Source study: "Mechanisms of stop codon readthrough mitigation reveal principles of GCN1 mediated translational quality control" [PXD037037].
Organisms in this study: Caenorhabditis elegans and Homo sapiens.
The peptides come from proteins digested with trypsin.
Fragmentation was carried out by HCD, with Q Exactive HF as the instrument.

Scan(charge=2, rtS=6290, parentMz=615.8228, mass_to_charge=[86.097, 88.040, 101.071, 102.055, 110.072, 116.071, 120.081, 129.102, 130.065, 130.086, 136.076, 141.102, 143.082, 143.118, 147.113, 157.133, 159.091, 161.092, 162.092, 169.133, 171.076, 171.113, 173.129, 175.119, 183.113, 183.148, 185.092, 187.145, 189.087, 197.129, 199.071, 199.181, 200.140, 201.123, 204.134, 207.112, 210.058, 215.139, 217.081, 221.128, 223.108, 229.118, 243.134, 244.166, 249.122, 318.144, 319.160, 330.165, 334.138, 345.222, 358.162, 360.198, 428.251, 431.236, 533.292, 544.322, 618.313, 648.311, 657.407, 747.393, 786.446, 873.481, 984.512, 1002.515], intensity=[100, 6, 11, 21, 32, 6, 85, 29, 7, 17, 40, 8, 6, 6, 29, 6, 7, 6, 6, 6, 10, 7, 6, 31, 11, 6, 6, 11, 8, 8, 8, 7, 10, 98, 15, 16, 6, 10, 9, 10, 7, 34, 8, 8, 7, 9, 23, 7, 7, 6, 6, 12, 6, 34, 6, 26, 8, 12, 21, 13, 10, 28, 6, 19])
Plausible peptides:
1. DLESELIAGQR [99%]
Modifications: none
Elemental formula: C51H87N15O20
Monoisotopic mass: 1229.6252 Da
Error: +4.8 ppm
Share of listed intensity explained: 49%
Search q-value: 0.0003
Protein match: Serine/threonine-protein kinase PRP4 homolog (prpf-4, Q19727)
Residues: 721-731
Organism: Caenorhabditis elegans
Measured neutral mass: 1229.631 Da
Residues the ladder does not order: D1-L2, G9-Q10
Explained peaks: 175.119 = y1, 360.198 = y3, 431.236 = y4, 544.322 = y5, 657.407 = y6, 786.446 = y7, 873.481 = y8, 1002.515 = y9, 229.118 = b2, 358.162 = b3, 984.512 = y9-H2O, 88.040 = a1, 201.123 = a2, 330.165 = a3, 189.087 = ES-CO internal, 199.071 = ES-H2O internal, 215.139 = LE-CO internal, 217.081 = ES internal, 243.134 = LE internal, 86.097 = imm L/I, 101.071 = imm Q, 102.055 = imm E